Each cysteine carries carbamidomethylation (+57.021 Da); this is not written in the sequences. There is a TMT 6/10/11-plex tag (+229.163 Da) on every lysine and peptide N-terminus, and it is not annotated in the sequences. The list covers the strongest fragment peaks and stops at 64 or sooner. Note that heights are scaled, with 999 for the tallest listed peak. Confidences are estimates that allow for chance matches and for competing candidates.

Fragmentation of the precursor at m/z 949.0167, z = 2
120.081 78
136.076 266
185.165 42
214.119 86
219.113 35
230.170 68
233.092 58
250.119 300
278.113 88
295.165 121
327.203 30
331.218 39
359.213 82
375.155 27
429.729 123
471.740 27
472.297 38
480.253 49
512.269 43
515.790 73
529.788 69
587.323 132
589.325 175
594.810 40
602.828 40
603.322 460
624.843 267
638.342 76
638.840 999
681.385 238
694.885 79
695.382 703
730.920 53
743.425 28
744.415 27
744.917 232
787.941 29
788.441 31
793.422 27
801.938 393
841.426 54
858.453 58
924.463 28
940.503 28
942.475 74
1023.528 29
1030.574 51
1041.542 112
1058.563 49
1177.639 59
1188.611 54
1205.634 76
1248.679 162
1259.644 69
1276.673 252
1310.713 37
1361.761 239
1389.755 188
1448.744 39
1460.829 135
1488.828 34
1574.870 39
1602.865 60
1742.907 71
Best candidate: ELDRDTVFALVNYI
Confidence: almost certain
Mods: only the fixed ones
Chemical formula: C84[13C]4H138N19[15N]O26
Mass error: -0.4 ppm
Cleavages seen: 11 of 13
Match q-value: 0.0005
Protein match: Alpha-1-antitrypsin (SERPINA1, P01009)
Taxon: Homo sapiens
Observed mass: 1896.019 Da
Peptide ends: one end was not made by the enzyme
Order not shown by the fragments: T6-V7, Y13-I14
Peak identities: 295.17 -> y(2), 1310.71 -> y(11), 359.21 -> b(1), 472.30 -> b(2), 587.32 -> b(3), 743.43 -> b(4), 858.45 -> b(5), 1058.56 -> b(7), 529.79 -> b(7) 2+, 1205.63 -> b(8), 603.32 -> b(8) 2+, 1276.67 -> b(9), 638.84 -> b(9) 2+, 1389.76 -> b(10), 695.38 -> b(10) 2+, 1488.83 -> b(11), 744.92 -> b(11) 2+, 1602.87 -> b(12), 801.94 -> b(12) 2+, 841.43 -> b(5)-NH3, 942.48 -> b(6)-NH3, 1041.54 -> b(7)-NH3, 1188.61 -> b(8)-NH3, 594.81 -> b(8)-NH3 2+, 1259.64 -> b(9)-NH3, 793.42 -> b(12)-NH3 2+, 331.22 -> a(1), 1030.57 -> a(7), 1177.64 -> a(8), 1248.68 -> a(9), 1361.76 -> a(10), 1460.83 -> a(11), 1574.87 -> a(12), 940.50 -> precursor-NH3 2+, 214.12 -> VN internal, 219.11 -> FA internal, 250.12 -> NY-CO internal, 278.11 -> NY internal, 327.20 -> LVN internal, 120.08 -> immonium F, 136.08 -> immonium Y, 230.17 -> whole tag

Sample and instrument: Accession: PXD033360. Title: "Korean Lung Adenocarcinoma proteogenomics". The analysed material came from Homo sapiens. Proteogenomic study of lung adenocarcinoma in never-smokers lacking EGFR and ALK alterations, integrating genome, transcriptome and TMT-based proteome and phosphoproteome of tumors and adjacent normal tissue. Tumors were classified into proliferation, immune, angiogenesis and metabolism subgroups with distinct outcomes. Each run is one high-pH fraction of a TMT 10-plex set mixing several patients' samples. The proteins had been digested by trypsin. Spectra were acquired by HCD fragmentation; the instrument was Q Exactive.